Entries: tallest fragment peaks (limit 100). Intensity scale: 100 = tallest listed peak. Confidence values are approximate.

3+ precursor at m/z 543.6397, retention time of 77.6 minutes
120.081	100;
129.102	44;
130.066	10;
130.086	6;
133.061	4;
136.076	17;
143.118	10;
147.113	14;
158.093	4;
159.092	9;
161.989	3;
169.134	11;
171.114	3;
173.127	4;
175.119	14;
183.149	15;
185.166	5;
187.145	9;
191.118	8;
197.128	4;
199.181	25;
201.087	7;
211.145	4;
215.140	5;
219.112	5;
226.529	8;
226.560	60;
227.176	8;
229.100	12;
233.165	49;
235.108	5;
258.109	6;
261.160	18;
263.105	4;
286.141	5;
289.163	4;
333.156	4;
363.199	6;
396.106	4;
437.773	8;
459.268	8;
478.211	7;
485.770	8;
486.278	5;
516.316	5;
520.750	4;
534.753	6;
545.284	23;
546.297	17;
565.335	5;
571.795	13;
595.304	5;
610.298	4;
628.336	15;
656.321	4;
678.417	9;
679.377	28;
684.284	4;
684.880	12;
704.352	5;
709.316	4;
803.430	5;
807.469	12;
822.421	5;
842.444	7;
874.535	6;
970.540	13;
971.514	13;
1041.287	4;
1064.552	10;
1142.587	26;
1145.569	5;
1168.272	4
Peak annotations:
* 175.119 = y1 +R
* 516.316 = y4 +EVL
* 679.377 = y5 +Y
* 807.469 = y6 +K
* 970.540 = y7 +Y
* 485.770 = y7++
* 1142.587 = y9 +GD
* 571.795 = y9++
* 628.336 = y10++ +I
* 684.880 = y11++ +I
* 261.160 = b2 +FI
* 158.093 = y1-NH3
* 233.165 = a2
* 286.141 = internal IGD
* 120.081 = immonium F
* 136.076 = immonium Y
Plausible peptides:
1. FIIIGDYKYEVLR (prob. 99%)
Modifications: none | Formula: C79H121N17O20 | Explained intensity: 40% | Bonds covered: 8 of 12 | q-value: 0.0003 | Source protein: Nucleoside-diphosphate-sugar pyrophosphorylase family protein (Ferpe_1864, H9UEH1) | Location: 50-62 | Neutral mass: 1627.897 Da | Residues the ladder does not order: F1-I2, G5-D6, E10-L12

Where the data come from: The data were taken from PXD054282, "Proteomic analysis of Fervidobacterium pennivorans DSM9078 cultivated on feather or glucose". Origin (species): Fervidobacterium pennivorans DSM 9078. Proteins were digested with trypsin. The instrument was Orbitrap Exploris 480.